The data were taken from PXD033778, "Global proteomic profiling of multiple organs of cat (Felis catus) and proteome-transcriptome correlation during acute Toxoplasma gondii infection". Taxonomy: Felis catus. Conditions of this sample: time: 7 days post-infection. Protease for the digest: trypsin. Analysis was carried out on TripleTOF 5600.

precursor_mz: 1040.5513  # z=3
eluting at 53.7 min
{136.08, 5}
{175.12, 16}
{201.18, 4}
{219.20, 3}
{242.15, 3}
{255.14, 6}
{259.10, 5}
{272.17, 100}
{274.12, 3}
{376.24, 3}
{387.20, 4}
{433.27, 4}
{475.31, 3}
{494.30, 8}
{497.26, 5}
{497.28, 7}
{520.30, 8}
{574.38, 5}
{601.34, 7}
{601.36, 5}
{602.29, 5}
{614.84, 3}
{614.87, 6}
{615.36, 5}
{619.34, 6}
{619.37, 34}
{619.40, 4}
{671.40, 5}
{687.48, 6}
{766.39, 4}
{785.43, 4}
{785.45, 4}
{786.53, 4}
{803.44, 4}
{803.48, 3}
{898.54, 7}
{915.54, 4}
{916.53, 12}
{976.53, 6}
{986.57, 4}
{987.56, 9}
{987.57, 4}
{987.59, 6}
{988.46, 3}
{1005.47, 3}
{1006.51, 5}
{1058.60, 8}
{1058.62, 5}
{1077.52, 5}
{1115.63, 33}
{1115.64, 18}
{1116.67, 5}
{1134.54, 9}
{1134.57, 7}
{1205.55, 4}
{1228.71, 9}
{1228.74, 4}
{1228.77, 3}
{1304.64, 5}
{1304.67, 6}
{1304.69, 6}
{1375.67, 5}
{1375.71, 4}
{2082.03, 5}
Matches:
#1 (+304.21)-EFGAGPLFNQILPLLMSPTLEDQER (confidence 60%)
Annotation:
m/z 175.12: y1
m/z 766.39: b5
m/z 976.53: b7
m/z 1205.55: y10